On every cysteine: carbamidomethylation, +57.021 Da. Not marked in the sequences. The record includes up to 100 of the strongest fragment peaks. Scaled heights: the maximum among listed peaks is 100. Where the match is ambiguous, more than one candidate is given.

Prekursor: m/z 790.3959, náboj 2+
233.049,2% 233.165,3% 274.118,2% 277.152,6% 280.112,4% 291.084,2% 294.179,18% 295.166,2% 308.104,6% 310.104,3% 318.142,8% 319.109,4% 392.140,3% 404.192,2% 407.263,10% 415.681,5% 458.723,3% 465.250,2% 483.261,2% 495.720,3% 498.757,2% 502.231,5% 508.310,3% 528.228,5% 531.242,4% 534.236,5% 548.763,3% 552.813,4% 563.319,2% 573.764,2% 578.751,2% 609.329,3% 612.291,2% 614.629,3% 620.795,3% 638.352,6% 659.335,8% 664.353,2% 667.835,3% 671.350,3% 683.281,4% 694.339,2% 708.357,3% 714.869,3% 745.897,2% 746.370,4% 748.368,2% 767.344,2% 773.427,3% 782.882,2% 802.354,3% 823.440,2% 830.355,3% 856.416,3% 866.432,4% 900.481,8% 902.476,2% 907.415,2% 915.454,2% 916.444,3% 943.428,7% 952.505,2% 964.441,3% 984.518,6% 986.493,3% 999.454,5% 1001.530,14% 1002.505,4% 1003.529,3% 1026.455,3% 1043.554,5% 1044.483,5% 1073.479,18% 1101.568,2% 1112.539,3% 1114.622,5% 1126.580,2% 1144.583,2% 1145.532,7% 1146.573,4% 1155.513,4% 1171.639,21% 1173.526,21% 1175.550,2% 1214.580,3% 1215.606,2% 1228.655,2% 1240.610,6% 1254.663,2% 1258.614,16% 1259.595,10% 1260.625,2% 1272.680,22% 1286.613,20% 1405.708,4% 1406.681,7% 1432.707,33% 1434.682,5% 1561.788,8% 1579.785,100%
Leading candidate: FCTGLTQIETLFK with a sodium ion in place of a proton (+21.982 Da) (unlocalised)
Probability: 90%
Source protein: Creatine kinase B-type (Ckb, Q04447); Species: Mus musculus
Annotated peaks: 294.179 (y2) | 407.263 (y3) | 508.310 (y4) | 659.335 (y5) | 900.481 (y7) | 1001.530 (y8) | 1114.622 (y9) | 1171.639 (y10) | 1272.680 (y11) | 1432.707 (y12) | 308.104 (b2) | 1173.526 (b10) | 1286.613 (b11) | 277.152 (y2-NH3) | 984.518 (y8-NH3) | 1254.663 (y11-H2O) | 708.357 (y12-NH3++) | 1155.513 (b10-H2O) | 280.112 (a2) | 1145.532 (a10) | 1258.614 (a11) | 1579.785 (prec) | 319.109 (CTG internal)

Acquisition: Organism of origin: Mus musculus. Sample conditions: material: sperm from caudal epididymis; time: 8 weeks old; multiplexed genotypes: Tmem232 knockout and wild type. Cleavage enzyme: trypsin. The experiment used timsTOF Pro as its mass spectrometer. Fragment m/z values are singly charged equivalents where a charge could be assigned, and as recorded otherwise.